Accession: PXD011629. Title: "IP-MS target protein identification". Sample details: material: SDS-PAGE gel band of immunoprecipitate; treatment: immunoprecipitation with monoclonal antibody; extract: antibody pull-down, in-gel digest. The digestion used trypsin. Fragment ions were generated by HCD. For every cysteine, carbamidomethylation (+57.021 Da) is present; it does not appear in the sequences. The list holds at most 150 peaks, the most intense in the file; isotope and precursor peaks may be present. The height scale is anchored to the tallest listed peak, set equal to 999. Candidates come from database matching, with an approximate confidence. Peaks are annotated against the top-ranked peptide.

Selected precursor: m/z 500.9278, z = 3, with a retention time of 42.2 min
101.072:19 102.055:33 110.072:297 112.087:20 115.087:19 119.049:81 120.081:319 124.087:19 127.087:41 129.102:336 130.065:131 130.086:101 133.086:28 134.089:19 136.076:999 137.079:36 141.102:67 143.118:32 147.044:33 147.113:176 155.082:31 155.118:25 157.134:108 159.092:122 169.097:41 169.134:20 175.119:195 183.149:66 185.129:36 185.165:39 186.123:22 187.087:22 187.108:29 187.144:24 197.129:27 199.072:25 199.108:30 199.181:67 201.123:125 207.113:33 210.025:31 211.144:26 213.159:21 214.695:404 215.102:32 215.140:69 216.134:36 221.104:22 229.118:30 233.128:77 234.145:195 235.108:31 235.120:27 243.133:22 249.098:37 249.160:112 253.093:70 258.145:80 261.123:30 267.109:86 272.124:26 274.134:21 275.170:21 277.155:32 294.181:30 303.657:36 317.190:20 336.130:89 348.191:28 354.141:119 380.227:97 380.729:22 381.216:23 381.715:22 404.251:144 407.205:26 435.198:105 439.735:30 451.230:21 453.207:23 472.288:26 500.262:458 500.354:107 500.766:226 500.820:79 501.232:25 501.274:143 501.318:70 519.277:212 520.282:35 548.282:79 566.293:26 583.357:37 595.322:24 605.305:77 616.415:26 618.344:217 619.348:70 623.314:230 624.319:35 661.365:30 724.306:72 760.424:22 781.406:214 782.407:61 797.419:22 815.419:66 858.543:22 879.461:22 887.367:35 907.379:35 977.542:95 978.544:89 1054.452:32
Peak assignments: y1 +K 147.113, y2 +S 234.145, y4 +GL 404.251, y5 +D 519.277, y6 +V 618.344, y7 +Y 781.406, y8^2+ +P 439.735, b2 +EH 267.109, b3 +S 354.141, b4 +V 453.207, b5 +L 566.293, b6 +G 623.314, y1-18 129.102, y1-17 130.086, y2-18 216.134, b2-18 249.098, b3-18 336.130, b4-18 435.198, b5-18 548.282, b6-18 605.305, a1 102.055, a6 595.322, GP-28 internal 127.087, GP internal 155.082, SV-18 internal 169.097, VL-28 internal 185.165, SV internal 187.108, LS internal 201.123, VL internal 213.159, VD internal 215.102, PY-28 internal 233.128, GLS internal 258.145, PY internal 261.123, VDG internal 272.124, immonium H 110.072, immonium Y 136.076, immonium Y iso1 137.079, y5 iso1 520.282, y6 iso1 619.348, b6 iso1 624.319, y7 iso1 782.407
Peptide call: EHSVLGPYVDGLSK [99%]
PTMs: none | Chemical formula: C67H105N17O22 | Calculated mass: 1499.7620 Da | Cleavages seen: 11 of 13 | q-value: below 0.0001 | Source protein: Kinesin-like protein KIF13B (KIF13B, Q9NQT8) | Taxon: Homo sapiens